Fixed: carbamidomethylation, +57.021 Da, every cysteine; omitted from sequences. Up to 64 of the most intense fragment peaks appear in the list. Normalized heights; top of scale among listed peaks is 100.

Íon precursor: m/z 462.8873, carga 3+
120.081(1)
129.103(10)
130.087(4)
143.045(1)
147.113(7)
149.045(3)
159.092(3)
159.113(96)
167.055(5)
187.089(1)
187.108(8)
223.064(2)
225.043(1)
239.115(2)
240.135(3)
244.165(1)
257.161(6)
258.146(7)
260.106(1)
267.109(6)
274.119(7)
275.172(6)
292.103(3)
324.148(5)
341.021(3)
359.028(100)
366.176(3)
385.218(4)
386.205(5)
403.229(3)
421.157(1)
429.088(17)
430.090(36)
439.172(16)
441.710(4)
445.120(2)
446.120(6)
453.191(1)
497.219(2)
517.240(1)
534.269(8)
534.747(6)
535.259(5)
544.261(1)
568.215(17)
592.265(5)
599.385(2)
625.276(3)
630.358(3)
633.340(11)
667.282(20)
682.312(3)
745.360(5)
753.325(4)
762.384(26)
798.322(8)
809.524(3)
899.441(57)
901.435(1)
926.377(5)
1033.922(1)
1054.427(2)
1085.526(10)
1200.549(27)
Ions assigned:
147.113,y1 +K
275.172,y2 +Q
403.229,y3 +Q
534.269,y4 +M
633.340,y5 +V
762.384,y6 +E
899.441,y7 +H
1085.526,y8 +W
1200.549,y9 +D
187.108,b2 +SV
625.276,b5 +DWH
129.103,y1-H2O
130.087,y1-NH3
257.161,y2-H2O
258.146,y2-NH3
385.218,y3-H2O
386.205,y3-NH3
517.240,y4-NH3
745.360,y6-NH3
441.710,y7-NH3++
534.747,y8-NH3++
592.265,y9-NH3++
159.113,a2
239.115,int. HE-CO
260.106,int. MQ
267.109,int. HE
324.148,int. WH
366.176,int. HEV
439.172,int. DWH
453.191,int. WHE
497.219,int. HEVM
568.215,int. DWHE
159.092,immonium W
Sequence: SVDWHEVMQQK
ID confidence: 0.99
Modifications: none; Calculated mass: 1385.6398 Da; Precursor mass error: +0.2 ppm; Cleavages seen: 9 of 10; Observed mass: 1385.640 Da

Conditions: Species in the dataset: Spodoptera frugiperda and Trichoplusia ni. Conditions of this sample: strain: High Five; material: cells; extract: tryptic peptides, high pH reversed-phase prefractionated; method: MaxQuant Andromeda peak list, HCD FTMS. Digestion was done with trypsin. Multiply charged fragments may be listed at their singly charged m/z, since the data were charge-deconvoluted.